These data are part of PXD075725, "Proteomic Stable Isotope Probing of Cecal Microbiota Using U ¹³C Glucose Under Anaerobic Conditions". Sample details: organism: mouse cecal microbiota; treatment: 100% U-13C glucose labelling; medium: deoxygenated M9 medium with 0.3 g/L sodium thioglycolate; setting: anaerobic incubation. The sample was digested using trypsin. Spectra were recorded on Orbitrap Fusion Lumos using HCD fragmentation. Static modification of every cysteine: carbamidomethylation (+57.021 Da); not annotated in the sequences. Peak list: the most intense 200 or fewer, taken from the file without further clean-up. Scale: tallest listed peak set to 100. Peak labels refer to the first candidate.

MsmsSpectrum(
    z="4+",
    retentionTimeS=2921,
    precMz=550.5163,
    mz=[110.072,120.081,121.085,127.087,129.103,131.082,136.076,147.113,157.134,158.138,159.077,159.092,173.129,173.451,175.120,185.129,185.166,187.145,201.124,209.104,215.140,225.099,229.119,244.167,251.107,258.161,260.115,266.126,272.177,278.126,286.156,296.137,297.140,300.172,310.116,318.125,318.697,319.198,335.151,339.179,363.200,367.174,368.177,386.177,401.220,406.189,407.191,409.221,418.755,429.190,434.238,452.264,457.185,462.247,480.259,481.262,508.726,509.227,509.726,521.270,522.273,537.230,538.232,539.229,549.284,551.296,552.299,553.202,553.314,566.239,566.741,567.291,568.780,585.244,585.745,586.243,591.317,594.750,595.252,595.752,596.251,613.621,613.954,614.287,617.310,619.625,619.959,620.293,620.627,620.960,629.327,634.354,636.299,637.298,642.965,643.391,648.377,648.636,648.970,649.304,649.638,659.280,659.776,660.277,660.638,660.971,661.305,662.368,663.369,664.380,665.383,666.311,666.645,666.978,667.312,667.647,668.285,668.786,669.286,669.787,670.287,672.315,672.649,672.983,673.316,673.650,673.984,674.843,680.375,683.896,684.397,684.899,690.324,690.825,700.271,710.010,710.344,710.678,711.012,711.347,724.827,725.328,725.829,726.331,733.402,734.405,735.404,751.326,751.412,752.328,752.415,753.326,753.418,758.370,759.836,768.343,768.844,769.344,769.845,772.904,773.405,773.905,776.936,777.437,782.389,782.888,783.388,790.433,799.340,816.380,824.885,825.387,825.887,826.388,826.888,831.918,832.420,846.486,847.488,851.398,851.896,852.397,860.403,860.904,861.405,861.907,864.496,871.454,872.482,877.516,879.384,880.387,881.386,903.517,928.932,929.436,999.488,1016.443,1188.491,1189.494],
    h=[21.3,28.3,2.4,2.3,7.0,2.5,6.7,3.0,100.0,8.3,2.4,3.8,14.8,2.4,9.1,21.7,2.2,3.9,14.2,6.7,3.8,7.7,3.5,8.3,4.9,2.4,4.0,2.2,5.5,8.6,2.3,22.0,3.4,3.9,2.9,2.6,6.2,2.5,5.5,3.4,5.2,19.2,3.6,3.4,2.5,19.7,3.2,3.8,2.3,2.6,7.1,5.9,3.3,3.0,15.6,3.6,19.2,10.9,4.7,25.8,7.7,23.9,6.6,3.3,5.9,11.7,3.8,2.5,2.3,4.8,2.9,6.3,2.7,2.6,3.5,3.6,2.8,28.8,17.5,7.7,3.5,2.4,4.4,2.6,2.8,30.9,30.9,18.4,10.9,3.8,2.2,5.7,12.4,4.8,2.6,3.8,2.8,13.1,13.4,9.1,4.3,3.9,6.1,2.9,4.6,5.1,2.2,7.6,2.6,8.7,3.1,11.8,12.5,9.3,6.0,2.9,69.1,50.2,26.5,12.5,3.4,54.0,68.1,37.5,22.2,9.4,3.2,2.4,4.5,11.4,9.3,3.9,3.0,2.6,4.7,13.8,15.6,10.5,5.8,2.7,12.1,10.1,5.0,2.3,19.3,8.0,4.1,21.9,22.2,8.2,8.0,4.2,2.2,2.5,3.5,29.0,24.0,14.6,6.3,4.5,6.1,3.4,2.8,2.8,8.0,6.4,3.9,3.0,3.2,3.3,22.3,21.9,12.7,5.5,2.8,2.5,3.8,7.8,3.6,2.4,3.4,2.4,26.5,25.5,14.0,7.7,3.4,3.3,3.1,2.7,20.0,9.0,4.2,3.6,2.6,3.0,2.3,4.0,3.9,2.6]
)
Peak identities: 175.120 -> y1 +R | 335.151 -> y2 +C | 406.189 -> y3 +A | 537.230 -> y4 +M | 636.299 -> y5 +V | 751.326 -> y6 +D | 879.384 -> y7 +Q | 1016.443 -> y8 +H | 508.726 -> y8²⁺ | 566.239 -> y9²⁺ +D | 1188.491 -> y10 +G | 594.750 -> y10²⁺ | 668.285 -> y11²⁺ +F | 724.827 -> y12²⁺ +I | 768.343 -> y13²⁺ +S | 824.885 -> y14²⁺ +L | 860.403 -> y15²⁺ +A | 928.932 -> y16²⁺ +H | 619.625 -> y16³⁺ | 648.636 -> y17³⁺ +S | 672.315 -> y18³⁺ +A | 710.010 -> y19³⁺ +L | 185.129 -> b2 +AL | 480.259 -> b5 +ASH | 664.380 -> b7 +AL | 751.412 -> b8 +S | 864.496 -> b9 +I | 782.389 -> b15²⁺ | 831.918 -> b16²⁺ +V | 318.125 -> y2-NH3 | 585.745 -> y10-H2O²⁺ | 586.243 -> y10-NH3²⁺ | 659.280 -> y11-H2O²⁺ | 659.776 -> y11-NH3²⁺ | 759.836 -> y13-NH3²⁺ | 816.380 -> y14-NH3²⁺ | 851.398 -> y15-H2O²⁺ | 851.896 -> y15-NH3²⁺ | 462.247 -> b5-H2O | 733.402 -> b8-H2O | 846.486 -> b9-H2O | 157.134 -> a2 | 452.264 -> a5 | 131.082 -> AS-CO internal | 159.077 -> AS internal | 173.129 -> LS-CO internal | 201.124 -> LS internal | 209.104 -> HA internal | 225.099 -> SH internal | 266.126 -> HQ internal | 278.126 -> ASH-H2O internal | 296.137 -> ASH internal | 310.116 -> GDH internal | 367.174 -> ASHA internal | 409.221 -> LASH internal | 457.185 -> FGDH internal | 110.072 -> imm(H) | 120.081 -> imm(F) | 121.085 -> imm(F) M+1 | 158.138 -> a2 M+1 | 297.140 -> ASH internal M+1 | 368.177 -> ASHA internal M+1 | 407.191 -> y3 M+1 | 481.262 -> b5 M+1 | 509.227 -> y8²⁺ M+1 | 509.726 -> y8²⁺ M+2 | 538.232 -> y4 M+1 | 566.741 -> y9²⁺ M+1 | 595.252 -> y10²⁺ M+1 | 595.752 -> y10²⁺ M+2 | 596.251 -> y10²⁺ M+3 | 619.959 -> y16³⁺ M+1 | 620.293 -> y16³⁺ M+2 | 620.627 -> y16³⁺ M+3 | 637.298 -> y5 M+1 | 648.970 -> y17³⁺ M+1 | 649.304 -> y17³⁺ M+2 | 649.638 -> y17³⁺ M+3 | 660.277 -> y11-NH3²⁺ M+1 | 665.383 -> b7 M+1 | 668.786 -> y11²⁺ M+1 | 669.286 -> y11²⁺ M+2 | 669.787 -> y11²⁺ M+3 | 672.649 -> y18³⁺ M+1 | 672.983 -> y18³⁺ M+2 | 673.316 -> y18³⁺ M+3 | 710.344 -> y19³⁺ M+1 | 710.678 -> y19³⁺ M+2 | 711.012 -> y19³⁺ M+3 | 725.328 -> y12²⁺ M+1 | 725.829 -> y12²⁺ M+2 | 726.331 -> y12²⁺ M+3 | 734.405 -> b8-H2O M+1 | 735.404 -> b8-H2O M+2 | 752.328 -> y6 M+1 | 752.415 -> b8 M+1 | 753.326 -> y6 M+2 | 753.418 -> b8 M+2 | 768.844 -> y13²⁺ M+1 | 769.344 -> y13²⁺ M+2 | 769.845 -> y13²⁺ M+3 | 782.888 -> b15²⁺ M+1 | 783.388 -> b15²⁺ M+2 | 825.387 -> y14²⁺ M+1 | 825.887 -> y14²⁺ M+2 | 826.388 -> y14²⁺ M+3 | 832.420 -> b16²⁺ M+1 | 847.488 -> b9-H2O M+1 | 852.397 -> y15-NH3²⁺ M+1 | 860.904 -> y15²⁺ M+1 | 861.405 -> y15²⁺ M+2 | 861.907 -> y15²⁺ M+3 | 880.387 -> y7 M+1 | 881.386 -> y7 M+2 | 929.436 -> y16²⁺ M+1 | 1189.494 -> y10 M+1
Matches:
  ALASHALSIFGDHQDVMACR 99%
Mods: only the fixed ones
Elemental formula: C93H147N29O29S2
Calculated monoisotopic mass: 2198.0361 Da
Mass error: +0.0 ppm
Bond coverage: 19 of 19
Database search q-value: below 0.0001
Observed mass: 2198.036 Da